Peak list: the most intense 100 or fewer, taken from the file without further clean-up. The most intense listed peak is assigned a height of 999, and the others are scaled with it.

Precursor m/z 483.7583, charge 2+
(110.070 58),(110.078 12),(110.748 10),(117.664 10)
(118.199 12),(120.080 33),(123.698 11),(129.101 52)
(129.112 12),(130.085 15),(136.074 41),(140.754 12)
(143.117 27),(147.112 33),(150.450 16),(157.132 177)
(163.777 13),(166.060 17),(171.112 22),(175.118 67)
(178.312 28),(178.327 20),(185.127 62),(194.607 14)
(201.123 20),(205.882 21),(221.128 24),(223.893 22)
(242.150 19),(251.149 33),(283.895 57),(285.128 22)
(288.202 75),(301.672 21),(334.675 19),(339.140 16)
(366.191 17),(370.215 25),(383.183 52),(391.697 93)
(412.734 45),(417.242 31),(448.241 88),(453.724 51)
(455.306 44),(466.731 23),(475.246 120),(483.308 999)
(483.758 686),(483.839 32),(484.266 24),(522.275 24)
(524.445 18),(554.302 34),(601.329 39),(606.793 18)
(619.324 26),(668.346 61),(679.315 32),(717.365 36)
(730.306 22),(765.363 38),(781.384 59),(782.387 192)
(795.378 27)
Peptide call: ALNNHELR (confidence 0.99)
Modifications: none
Monoisotopic mass: 965.5043 Da
Error: -2.3 ppm
Share of listed intensity explained: 47%
Precursor neutral mass: 965.502 Da
Specificity: one end was not made by the enzyme
Order not shown by the fragments: none
Assignments: 110.070 (immonium H) | 129.112 (immonium R) | 157.132 (a2) | 175.118 (y1) | 185.127 (b2) | 288.202 (y2) | 334.675 (y5 2+) | 383.183 (y6-NH3 2+) | 391.697 (y6 2+) | 417.242 (y3) | 448.241 (y7 2+) | 475.246 (precursor-NH3 2+) | 483.758 (precursor 2+) | 554.302 (y4) | 668.346 (y5) | 679.315 (b6) | 765.363 (y6-NH3) | 782.387 (y6)

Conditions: The study covers Yarrowia lipolytica and Rhodotorula toruloides. Sample conditions: strain: IFO0880; material: cells; method: label-free data-dependent acquisition, Orbitrap Fusion Lumos. Protein digestion was performed with trypsin. Peptides were fragmented with HCD.